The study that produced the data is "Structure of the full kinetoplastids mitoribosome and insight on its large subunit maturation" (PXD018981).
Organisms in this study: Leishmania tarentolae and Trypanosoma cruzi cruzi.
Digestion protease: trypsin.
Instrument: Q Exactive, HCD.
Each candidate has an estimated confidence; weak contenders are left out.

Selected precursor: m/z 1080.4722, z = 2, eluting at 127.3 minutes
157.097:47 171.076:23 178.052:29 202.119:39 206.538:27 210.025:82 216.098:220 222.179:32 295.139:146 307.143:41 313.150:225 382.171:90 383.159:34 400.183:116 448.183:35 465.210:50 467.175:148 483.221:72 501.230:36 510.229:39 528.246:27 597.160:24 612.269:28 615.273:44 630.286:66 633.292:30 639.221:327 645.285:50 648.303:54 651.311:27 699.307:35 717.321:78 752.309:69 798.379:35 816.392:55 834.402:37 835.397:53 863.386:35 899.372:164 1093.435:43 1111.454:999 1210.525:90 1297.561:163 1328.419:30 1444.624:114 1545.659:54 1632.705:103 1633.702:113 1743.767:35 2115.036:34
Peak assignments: y2 at 307.143; y3 at 467.175; y5 at 639.221; y6 at 752.309; y7 at 899.372; y9 at 1111.454; y10 at 1210.525; y11 at 1297.561; y12 at 1444.624; y13 at 1545.659; y14 at 1632.705; b2 at 216.098; b3 at 313.150; b4 at 400.183; b5 at 528.246; b6 at 615.273; b8 at 863.386; y9-H2O at 1093.435; b3-H2O at 295.139; b4-H2O at 382.171; b4-NH3 at 383.159; b5-H2O at 510.229; a8 at 835.397; PSQST internal at 501.230; PDFIGD internal at 645.285; PSQSTF internal at 648.303; y14 isotope at 1633.702
Sequence: TNPSQSTFSVPDFIGDC[+57.0215]C[+57.0215]K
ID confidence: confident, 99%
Modified residues: carbamidomethylation on C17 and carbamidomethylation on C18 | Theoretical neutral mass: 2158.9300 Da | Bonds covered: 14 of 18 | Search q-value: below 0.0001 | Organism: Leishmania tarentolae | Precursor neutral mass: 2158.930 Da | Order not fixed by the main ion series: T1-N2, P11-D12, G15-D16, C18-K19